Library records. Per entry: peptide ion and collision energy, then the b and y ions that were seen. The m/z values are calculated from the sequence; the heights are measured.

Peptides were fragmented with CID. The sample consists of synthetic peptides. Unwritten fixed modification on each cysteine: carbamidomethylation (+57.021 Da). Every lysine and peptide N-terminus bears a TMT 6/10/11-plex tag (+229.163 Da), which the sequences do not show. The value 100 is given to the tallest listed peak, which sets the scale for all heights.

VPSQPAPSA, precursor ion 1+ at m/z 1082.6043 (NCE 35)
329.239:14 b1
345.177:1 y4
426.291:1 b2
442.230:31 y5
513.323:8 b3
570.288:4 y6
641.382:74 b4
738.435:7 b5
754.373:100 y8
809.472:75 b6
906.525:1 b7
993.557:13 b8

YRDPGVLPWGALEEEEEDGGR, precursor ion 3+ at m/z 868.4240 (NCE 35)
267.119:1 y5^2+
275.171:2 b2^2+
289.162:28 y3
332.684:47 b3^2+
393.234:2 b1
396.162:2 y7^2+
404.189:11 y4
409.722:1 b5^2+
459.256:17 b6^2+
515.798:38 b7^2+
525.205:8 y9^2+
533.231:15 y5
549.335:5 b2
564.324:33 b8^2+
581.747:5 y10^2+
617.265:3 y11^2+
645.776:5 y12^2+
657.364:28 b9^2+
662.274:19 y6
664.362:56 b3
685.875:56 b10^2+
721.393:44 b11^2+
738.815:12 y13^2+
761.414:10 b4
777.935:52 b12^2+
787.342:85 y14^2+
791.317:39 y7
818.436:26 b5
842.456:77 b13^2+
843.884:30 y15^2+
893.418:8 y16^2+
906.978:17 b14^2+
917.504:28 b6
920.359:39 y8
921.929:9 y17^2+
970.455:23 y18^2+
971.499:31 b15^2+
1027.969:6 y19^2+
1030.588:82 b7
1036.020:22 b16^2+
1049.402:38 y9
1100.542:12 b17^2+
1106.019:3 y20^2+
1127.641:2 b8
1158.055:100 b18^2+
1162.486:27 y10
1186.566:10 b19^2+
1215.077:24 b20^2+
1233.523:17 y11
1290.544:33 y12
1313.720:10 b9
1370.742:2 b10
1476.624:10 y13
1554.863:3 b12
1573.677:17 y14
1939.903:9 y18
1941.991:5 b15

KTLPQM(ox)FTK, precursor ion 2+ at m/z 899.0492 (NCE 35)
376.276:33 y1
477.323:15 y2
513.839:2 b5^2+
555.315:4 y7^2+
587.428:67 b1
605.839:2 y8^2+
624.392:14 y3
660.891:2 b7^2+
688.476:40 b2
711.415:10 b8^2+
771.427:13 y4
801.560:100 b3
996.539:67 y6
1026.671:17 b5
1109.623:24 y7
1173.707:7 b6
1210.670:40 y8
1320.775:9 b7
1421.823:12 b8